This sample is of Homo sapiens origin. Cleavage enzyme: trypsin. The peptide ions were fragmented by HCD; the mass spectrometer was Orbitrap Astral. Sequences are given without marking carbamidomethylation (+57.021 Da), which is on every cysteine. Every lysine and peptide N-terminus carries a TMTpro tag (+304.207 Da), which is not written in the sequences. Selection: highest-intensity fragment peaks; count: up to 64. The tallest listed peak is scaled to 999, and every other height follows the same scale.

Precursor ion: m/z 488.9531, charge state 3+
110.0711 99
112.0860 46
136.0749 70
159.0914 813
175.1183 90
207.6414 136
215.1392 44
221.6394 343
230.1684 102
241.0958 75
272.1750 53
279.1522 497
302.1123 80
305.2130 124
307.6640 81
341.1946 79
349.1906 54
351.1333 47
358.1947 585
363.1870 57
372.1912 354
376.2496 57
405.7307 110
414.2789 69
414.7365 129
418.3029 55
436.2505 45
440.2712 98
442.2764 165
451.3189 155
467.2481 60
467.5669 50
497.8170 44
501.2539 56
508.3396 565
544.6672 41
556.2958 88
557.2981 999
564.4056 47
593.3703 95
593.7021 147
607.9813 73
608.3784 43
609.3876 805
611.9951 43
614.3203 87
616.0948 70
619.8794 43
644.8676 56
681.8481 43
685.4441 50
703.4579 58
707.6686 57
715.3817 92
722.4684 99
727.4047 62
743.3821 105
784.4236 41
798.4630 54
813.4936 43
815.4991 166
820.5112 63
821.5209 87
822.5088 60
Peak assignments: 451.3189 = y1 +K, 508.3396 = y2 +G, 609.3876 = y3 +T, 722.4684 = y4 +I, 442.2764 = b1 +H, 221.6394 = b1++, 557.2981 = b2 +D, 279.1522 = b2++, 743.3821 = b3 +W, 372.1912 = b3++, 363.1870 = b3-H2O++, 414.2789 = a1, 715.3817 = a3, 215.1392 = internal IT, 302.1123 = internal DW, 110.0711 = Imm-H, 159.0914 = Imm-W, 305.2130 = whole tag
Proposed peptide: HDWITGK (confidence 0.98)
Mods: only the fixed ones
Elemental formula: C55[13C]14H107N13[15N]4O17
Calculated mass: 1463.8382 Da
Precursor error: -0.5 ppm
Share of listed intensity explained: 59%
Backbone bonds with an ion: 6 of 6
Protein: Dihydropteridine reductase (QDPR, P09417)
Position in protein: 213-219
Specificity: one end was not made by the enzyme